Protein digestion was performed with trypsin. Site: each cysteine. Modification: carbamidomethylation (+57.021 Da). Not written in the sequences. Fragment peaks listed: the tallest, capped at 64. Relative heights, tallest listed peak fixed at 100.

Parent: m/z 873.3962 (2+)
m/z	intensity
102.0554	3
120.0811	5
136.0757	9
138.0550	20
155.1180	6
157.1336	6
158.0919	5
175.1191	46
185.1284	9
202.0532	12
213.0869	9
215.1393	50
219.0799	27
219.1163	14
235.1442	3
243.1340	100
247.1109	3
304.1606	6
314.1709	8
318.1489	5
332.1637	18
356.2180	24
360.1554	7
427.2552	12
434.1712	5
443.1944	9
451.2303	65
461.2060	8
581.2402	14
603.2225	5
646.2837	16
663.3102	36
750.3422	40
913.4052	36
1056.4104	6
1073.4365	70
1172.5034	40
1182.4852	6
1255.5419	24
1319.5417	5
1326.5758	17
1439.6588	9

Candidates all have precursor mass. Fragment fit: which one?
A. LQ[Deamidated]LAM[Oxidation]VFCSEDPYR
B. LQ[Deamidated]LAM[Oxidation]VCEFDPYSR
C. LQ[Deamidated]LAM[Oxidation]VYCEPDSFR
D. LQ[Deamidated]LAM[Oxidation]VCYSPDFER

Result: D, LQ[Deamidated]LAM[Oxidation]VCYSPDFER.

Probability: 0.99
Assigned peaks: 175.1191 (y1), 304.1606 (y2), 451.2303 (y3), 663.3102 (y5), 750.3422 (y6), 913.4052 (y7), 1073.4365 (y8), 1172.5034 (y9), 1319.5417 (y10), 243.1340 (b2), 356.2180 (b3), 427.2552 (b4), 158.0919 (y1-NH3), 646.2837 (y5-NH3), 1056.4104 (y8-NH3), 1255.5419 (y10-CH4SO), 1326.5758 (y11-CH4SO), 1439.6588 (y12-CH4SO), 215.1393 (a2), 157.1336 (LA-CO internal), 185.1284 (LA internal), 213.0869 (PD internal), 219.0799 (AM[Oxidation] internal), 219.1163 (M[Oxidation]V-CO internal), 247.1109 (M[Oxidation]V internal), 314.1709 (Q[Deamidated]LA internal), 318.1489 (AM[Oxidation]V internal), 332.1637 (LAM[Oxidation] internal), 360.1554 (PDF internal), 461.2060 (Q[Deamidated]LAM[Oxidation] internal), 102.0554 (imm. E), 120.0811 (imm. F), 136.0757 (imm. Y)